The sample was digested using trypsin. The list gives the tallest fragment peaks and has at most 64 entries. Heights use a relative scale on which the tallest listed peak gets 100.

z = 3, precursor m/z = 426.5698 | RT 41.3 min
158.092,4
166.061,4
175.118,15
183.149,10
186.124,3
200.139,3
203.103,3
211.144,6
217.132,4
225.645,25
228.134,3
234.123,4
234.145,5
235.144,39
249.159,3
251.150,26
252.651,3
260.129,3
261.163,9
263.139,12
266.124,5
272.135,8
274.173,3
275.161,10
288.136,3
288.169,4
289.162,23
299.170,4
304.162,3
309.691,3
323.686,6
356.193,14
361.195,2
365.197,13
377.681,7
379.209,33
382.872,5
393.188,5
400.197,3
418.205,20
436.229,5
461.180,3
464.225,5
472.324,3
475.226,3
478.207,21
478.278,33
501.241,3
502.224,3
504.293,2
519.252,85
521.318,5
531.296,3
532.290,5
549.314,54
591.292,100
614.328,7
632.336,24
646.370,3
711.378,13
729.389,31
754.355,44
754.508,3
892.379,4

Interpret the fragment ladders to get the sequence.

The precursor m/z of 426.5698 at charge 3+ translates to a neutral mass of 1276.688 Da.

y ions: C-terminus first, starting mass water plus a proton (19.018):
y1 175.118: +156.100 = R
y2 289.162: +114.044 = N
y3 418.205: +129.043 = E
y4 519.252: +101.047 = T
y5 632.336: +113.084 = L/I
y6 729.389: +97.053 = P
Last y ion to MH+: 548.31 = a gap, left open

The b-ion series, read from the N-terminus, with a start of 1.007 (one proton):
b2 251.150: +250.143 = perhaps H + L/I (order unknown)
b3 379.209: +128.059 = Q
b4 478.278: +99.069 = V
b5 549.314: +71.036 = A
b6 646.370: +97.056 = P

Sequence with mass gaps: <250.143>QVAPLTENR. Any L could be I.

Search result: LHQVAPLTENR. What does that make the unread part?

The gap of 250.143 is LH, calculated 250.143.
Peptide mass: 1276.689 Da (calculated).

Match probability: 0.99
Peaks accounted for:
158.092 y1-17
175.118 y1
183.149 int. PL-28
200.139 int. QV-28
211.144 int. PL
228.134 int. QV
251.150 b2
260.129 y4^2
266.124 int. HQ
272.135 y2-17
275.161 b5^2
289.162 y2
299.170 int. QVA
323.686 b6^2
356.193 y6-18^2
361.195 b3-18
365.197 y6^2
379.209 b3
400.197 y3-18
418.205 y3
436.229 int. HQVA
478.278 b4
501.241 y4-18
502.224 y4-17
519.252 y4
521.318 a5
532.290 b5-17
549.314 b5
614.328 y5-18
632.336 y5
646.370 b6
711.378 y6-18
729.389 y6